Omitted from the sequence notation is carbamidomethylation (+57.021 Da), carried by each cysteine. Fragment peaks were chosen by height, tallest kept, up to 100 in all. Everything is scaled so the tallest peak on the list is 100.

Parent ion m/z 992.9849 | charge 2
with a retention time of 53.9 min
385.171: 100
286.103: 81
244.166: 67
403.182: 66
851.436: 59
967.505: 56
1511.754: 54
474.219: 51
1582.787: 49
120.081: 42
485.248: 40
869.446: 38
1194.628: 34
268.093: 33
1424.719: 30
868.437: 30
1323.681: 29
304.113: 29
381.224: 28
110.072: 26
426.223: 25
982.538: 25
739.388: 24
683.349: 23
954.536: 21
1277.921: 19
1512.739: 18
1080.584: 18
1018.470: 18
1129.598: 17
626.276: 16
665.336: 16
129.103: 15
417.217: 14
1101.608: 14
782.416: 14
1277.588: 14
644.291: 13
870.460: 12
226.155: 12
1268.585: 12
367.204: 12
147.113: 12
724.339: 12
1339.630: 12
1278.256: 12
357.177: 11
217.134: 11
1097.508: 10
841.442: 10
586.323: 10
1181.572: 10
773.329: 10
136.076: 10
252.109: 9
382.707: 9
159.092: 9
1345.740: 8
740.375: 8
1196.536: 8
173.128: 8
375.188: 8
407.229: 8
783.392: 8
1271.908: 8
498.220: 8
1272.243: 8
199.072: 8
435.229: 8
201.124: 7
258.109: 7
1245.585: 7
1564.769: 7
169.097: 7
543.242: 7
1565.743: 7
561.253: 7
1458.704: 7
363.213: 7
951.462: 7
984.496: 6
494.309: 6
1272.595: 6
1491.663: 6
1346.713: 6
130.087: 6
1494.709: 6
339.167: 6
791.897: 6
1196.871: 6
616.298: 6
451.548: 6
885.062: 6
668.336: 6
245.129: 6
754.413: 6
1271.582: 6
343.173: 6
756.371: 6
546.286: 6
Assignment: (ac)-SSSVASTENIVENMLHPK, 0.99
Modified residues: acetylation on the N-terminus
Intensity explained: 55%
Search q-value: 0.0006
Protein match: D-arabinose dehydrogenase [NAD(P)+] heavy chain (ARA1, P38115)
Location: 2-19
Organism: Saccharomyces cerevisiae
Order not fixed by the main ion series: S1-S3, N13-M14
Fragment annotation: b4-H2O 385.171 | b3-H2O 286.103 | y2 244.166 | b4 403.182 | y8 967.505 | y13 1511.754 | b5 474.219 | y14 1582.787 | y10 1194.628 | y12 1424.719 | y7 868.437 | y11 1323.681 | b3 304.113 | y3 381.224 | immonium H 110.072 | y6 739.388 | y9 1080.584 | b10 1018.470 | y1-H2O 129.103 | b7-H2O 644.291 | y2-H2O 226.155 | y1 147.113 | int(ENI) 357.177 | y15^2+ 841.442 | b8-H2O 773.329 | a4 375.188 | y14-NH3^2+ 783.392 | b2-H2O 199.072 | y14-H2O 1564.769 | b6-H2O 543.242 | b6 561.253 | y3-H2O 363.213 | y4 494.309 | b14 1491.663 | y1-NH3 130.087 | y13-NH3 1494.709 | int(ENI-H2O) 339.167 | y14^2+ 791.897 | y13^2+ 756.371

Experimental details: The sample was obtained from Saccharomyces cerevisiae. Recorded for this sample: material: affinity-purified protein complexes from cell lysate; medium: YPD rich medium; time: grown to OD600 1.0; extract: anti-FLAG or IgG bead affinity purification, on-bead trypsin digest. Digestion was done with trypsin. The peptide ions were fragmented by HCD; the mass spectrometer was Q Exactive HF.